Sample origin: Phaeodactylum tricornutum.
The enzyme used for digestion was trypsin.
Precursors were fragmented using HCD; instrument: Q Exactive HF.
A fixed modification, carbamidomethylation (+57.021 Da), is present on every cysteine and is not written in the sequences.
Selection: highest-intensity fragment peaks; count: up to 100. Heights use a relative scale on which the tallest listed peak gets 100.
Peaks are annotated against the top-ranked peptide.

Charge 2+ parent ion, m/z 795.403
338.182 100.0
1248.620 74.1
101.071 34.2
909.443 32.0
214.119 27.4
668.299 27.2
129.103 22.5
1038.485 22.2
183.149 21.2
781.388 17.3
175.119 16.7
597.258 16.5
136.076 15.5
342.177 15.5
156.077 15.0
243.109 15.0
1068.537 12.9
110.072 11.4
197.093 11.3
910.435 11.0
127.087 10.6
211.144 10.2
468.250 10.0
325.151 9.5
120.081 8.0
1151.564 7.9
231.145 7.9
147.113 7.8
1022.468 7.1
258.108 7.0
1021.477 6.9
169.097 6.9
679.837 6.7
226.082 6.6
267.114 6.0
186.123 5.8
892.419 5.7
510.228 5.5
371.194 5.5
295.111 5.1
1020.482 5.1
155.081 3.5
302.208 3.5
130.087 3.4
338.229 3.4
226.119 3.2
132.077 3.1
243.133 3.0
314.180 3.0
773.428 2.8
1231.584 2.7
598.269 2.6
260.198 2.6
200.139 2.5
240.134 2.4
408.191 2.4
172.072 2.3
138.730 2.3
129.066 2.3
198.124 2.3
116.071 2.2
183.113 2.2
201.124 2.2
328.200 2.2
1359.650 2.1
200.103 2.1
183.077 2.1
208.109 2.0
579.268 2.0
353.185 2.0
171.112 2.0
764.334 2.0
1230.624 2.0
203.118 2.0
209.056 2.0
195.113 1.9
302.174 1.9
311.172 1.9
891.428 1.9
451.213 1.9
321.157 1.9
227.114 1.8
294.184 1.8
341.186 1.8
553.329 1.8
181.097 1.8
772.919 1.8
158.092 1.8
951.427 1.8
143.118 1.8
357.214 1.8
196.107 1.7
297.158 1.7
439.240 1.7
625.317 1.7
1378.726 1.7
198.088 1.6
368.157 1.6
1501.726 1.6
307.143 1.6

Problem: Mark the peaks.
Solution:
175.12,y1
338.18,y2
510.23,y4
597.26,y5
668.30,y6
781.39,y7
909.44,y8
1038.49,y9
1151.56,y10
1248.62,y11
214.12,b2
342.18,b3
158.09,y1-NH3
321.16,y2-NH3
891.43,y8-H2O
892.42,y8-NH3
1020.48,y9-H2O
1231.58,y11-NH3
1359.65,y12-NH3
679.84,y12-H2O++
196.11,b2-H2O
197.09,b2-NH3
325.15,b3-NH3
186.12,a2
314.18,a3
183.15,PI-CO internal
198.12,QP-CO internal
211.14,PI internal
226.12,QP internal
243.11,NQ internal
243.13,IE internal
258.11,EQ internal
353.19,IEQ-H2O internal
371.19,IEQ internal
101.07,Imm-Q
136.08,Imm-Y

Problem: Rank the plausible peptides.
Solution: VNQPIEQLASGDYR
Chance of being right: 0.99

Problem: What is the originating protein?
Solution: Carbonic anhydrase (PTTT1_LOCUS47138, A0A8J9SF66), residues 141 to 154.

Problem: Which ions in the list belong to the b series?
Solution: b2 and b3.

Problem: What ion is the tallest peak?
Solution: Ion: y2. m/z: 338.182. Corresponds to the last 2 residues (YR), charge 1+.

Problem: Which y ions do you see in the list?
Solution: y1, y2, y4, y5, y6, y7, y8, y9, y10 and y11.